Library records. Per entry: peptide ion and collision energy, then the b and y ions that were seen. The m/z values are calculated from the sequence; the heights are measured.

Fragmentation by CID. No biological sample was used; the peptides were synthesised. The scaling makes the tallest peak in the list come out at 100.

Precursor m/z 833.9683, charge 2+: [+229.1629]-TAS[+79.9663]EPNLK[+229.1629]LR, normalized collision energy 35
1492.818  9.0 b9
1379.734  7.0 b8
1336.719  1.0 y9
1265.682  5.0 y8
1098.683  53.0 y7
1022.476  5.0 b7
969.641  100.0 y6
909.392  11.0 b6
872.588  3.0 y5
795.349  54.0 b5
758.545  22.0 y4
746.912  11.0 b9^2
698.296  31.0 b4
690.370  4.0 b8^2
668.863  2.0 y9^2
645.461  16.0 y3
633.344  2.0 y8^2
569.253  2.0 b3
549.845  1.0 y7^2
485.324  5.0 y6^2
402.255  17.0 b2
331.218  11.0 b1
288.203  5.0 y2

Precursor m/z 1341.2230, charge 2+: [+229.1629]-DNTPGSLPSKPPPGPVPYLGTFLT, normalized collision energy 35
1770.959  29.0 b16
1671.890  4.0 b15
1670.915  3.0 y16
1574.838  4.0 b14
1455.788  72.0 y14
1420.763  2.0 b12
1358.735  10.0 y13
1323.711  15.0 b11
1281.694  79.0 b23^2
1261.683  12.0 y12
1226.658  100.0 b10
1225.152  27.0 b22^2
1169.128  5.0 y23^2
1164.630  5.0 y11
1151.618  9.0 b21^2
1112.107  2.0 y22^2
1107.609  5.0 y10
1101.094  13.0 b20^2
1098.563  1.0 b9
1072.583  30.0 b19^2
1016.041  9.0 b18^2
1010.556  3.0 y9
934.509  3.0 b17^2
914.478  3.0 b7
911.487  18.0 y8
885.983  26.0 b16^2
884.488  1.0 y17^2
836.449  4.0 b15^2
792.445  4.0 y15^2
787.922  2.0 b14^2
657.341  1.0 b4
651.371  3.0 y6
459.240  1.0 b2

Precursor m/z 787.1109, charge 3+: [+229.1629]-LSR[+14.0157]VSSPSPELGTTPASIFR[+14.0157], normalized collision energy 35
1655.917  2.0 b14
1486.790  3.0 y14
1453.821  2.0 b12
1396.800  3.0 b11
1389.737  3.0 y13
1302.705  13.0 y12
1283.716  11.0 b10
1205.652  6.0 y11
1086.099  12.0 b19^2
1076.610  33.0 y10
1057.620  30.0 b8
1012.565  8.0 b18^2
1009.039  4.0 y19^2
965.523  6.0 y18^2
963.526  82.0 y9
956.023  9.0 b17^2
912.507  6.0 b16^2
906.504  25.0 y8
873.536  12.0 b6
830.931  1.0 y16^2
828.462  37.0 b14^2
805.457  32.0 y7
777.938  15.0 b13^2
743.899  4.0 y14^2
727.414  38.0 b12^2
704.409  100.0 y6
699.471  40.0 b4
698.904  45.0 b11^2
651.856  15.0 y12^2
642.361  83.0 b10^2
607.356  6.0 y5
600.403  2.0 b3
577.840  3.0 b9^2
538.809  1.0 y10^2
536.319  6.0 y4
529.314  23.0 b8^2
485.798  1.0 b7^2
449.287  2.0 y3
437.271  4.0 b6^2
430.286  1.0 b2
403.232  2.0 y7^2
393.755  4.0 b5^2
352.708  5.0 y6^2
343.254  3.0 b1
336.203  3.0 y2
300.705  2.0 b3^2

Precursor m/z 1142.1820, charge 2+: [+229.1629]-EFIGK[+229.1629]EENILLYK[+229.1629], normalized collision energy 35
1925.151  16.0 y12
1908.088  47.0 b12
1778.083  13.0 y11
1745.025  80.0 b11
1664.999  52.0 y10
1631.941  75.0 b10
1607.977  10.0 y9
1518.857  56.0 b9
1405.773  35.0 b8
1291.730  39.0 b7
1250.719  36.0 y8
1162.687  31.0 b6
1121.677  32.0 y7
1033.645  38.0 b5
992.634  44.0 y6
963.079  100.0 y12^2
954.548  18.0 b12^2
889.545  14.0 y11^2
878.591  16.0 y5
873.016  62.0 b11^2
833.003  29.0 y10^2
816.474  44.0 b10^2
804.492  9.0 y9^2
765.507  43.0 y4
759.932  42.0 b9^2
703.390  27.0 b8^2
676.387  8.0 b4
652.423  48.0 y3
646.369  7.0 b7^2
619.365  21.0 b3
581.847  2.0 b6^2
539.339  65.0 y2
506.281  23.0 b2
376.276  31.0 y1
359.213  11.0 b1

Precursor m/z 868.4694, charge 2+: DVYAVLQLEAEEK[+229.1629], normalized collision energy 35
1360.663  27.0 b12
1231.620  40.0 b11
1188.667  2.0 y8
1102.578  31.0 b10
1075.583  2.0 y7
1031.541  65.0 b9
947.525  49.0 y6
902.498  43.0 b8
834.441  54.0 y5
789.414  100.0 b7
761.422  14.0 y11^2
705.398  76.0 y4
679.890  1.0 y10^2
661.356  7.0 b6
644.372  1.0 y9^2
634.361  30.0 y3
594.837  1.0 y8^2
548.271  2.0 b5
505.318  47.0 y2
376.276  38.0 y1

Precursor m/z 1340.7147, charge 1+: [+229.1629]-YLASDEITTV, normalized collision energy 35
1223.636  27.0 b9
1122.588  48.0 b8
1021.540  100.0 b7
908.456  80.0 b6
779.414  62.0 b5
664.387  6.0 b4
577.355  13.0 b3
506.318  11.0 b2
393.234  4.0 b1

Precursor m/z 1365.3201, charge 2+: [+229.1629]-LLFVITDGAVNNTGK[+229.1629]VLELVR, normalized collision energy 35
1915.081  29.0 y16
1814.033  7.0 y15
1699.006  100.0 y14
1641.985  6.0 y13
1570.948  15.0 y12
1486.847  3.0 b12
1471.879  15.0 y11
1372.804  1.0 b11
1278.264  8.0 b20^2
1258.761  7.0 b10
1243.794  4.0 y9
1228.730  9.0 b19^2
1194.197  5.0 y20^2
1172.188  4.0 b18^2
1159.692  16.0 b9
1142.746  11.0 y8
1137.655  7.0 y19^2
1088.655  6.0 b8
1085.724  4.0 y7
1064.120  9.0 y18^2
1051.125  2.0 b16^2
1031.634  74.0 b7
1014.586  5.0 y17^2
1001.591  3.0 b15^2
958.044  5.0 y16^2
916.607  4.0 b6
850.007  47.0 y14^2
821.496  1.0 y13^2
815.559  30.0 b5
736.443  1.0 y11^2
728.466  4.0 y6
702.475  32.0 b4
629.398  4.0 y5
603.407  24.0 b3
516.314  3.0 y4
456.338  9.0 b2

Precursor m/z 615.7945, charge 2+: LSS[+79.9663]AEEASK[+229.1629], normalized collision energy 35
1030.466  4.0 y7
863.467  9.0 y6
855.313  11.0 b8
792.430  27.0 y5
768.281  14.0 b7
697.244  14.0 b6
663.387  74.0 y4
568.201  44.0 b5
559.252  19.0 y8^2
534.345  80.0 y3
515.736  14.0 y7^2
463.308  100.0 y2
439.159  3.0 b4
432.237  4.0 y6^2
396.719  5.0 y5^2
376.276  51.0 y1
368.122  7.0 b3
332.197  1.0 y4^2
201.123  3.0 b2

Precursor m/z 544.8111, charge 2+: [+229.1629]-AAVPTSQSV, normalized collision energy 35
884.504  35.9 b7
756.445  11.3 b6
669.413  13.2 b5
618.309  84.9 y6
471.313  100.0 b3
420.209  5.7 y4
372.244  1.9 b2
333.177  3.8 y3
205.118  13.2 y2

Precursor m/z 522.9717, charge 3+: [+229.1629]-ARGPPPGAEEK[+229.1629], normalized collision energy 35
956.525  2.5 y7
859.472  20.0 y6
762.419  12.5 y5
705.398  100.0 y4
634.361  17.5 y3
611.383  2.5 b4
596.320  15.0 b10^2
531.798  10.0 b9^2
514.330  47.5 b3
505.318  52.5 y2
478.766  20.0 y7^2
467.277  12.5 b8^2
457.308  7.5 b2
431.758  10.0 b7^2
430.240  7.5 y6^2
403.248  10.0 b6^2
381.713  2.5 y5^2
376.276  20.0 y1
354.721  15.0 b5^2
306.195  5.0 b4^2
257.669  2.5 b3^2
229.158  5.0 b2^2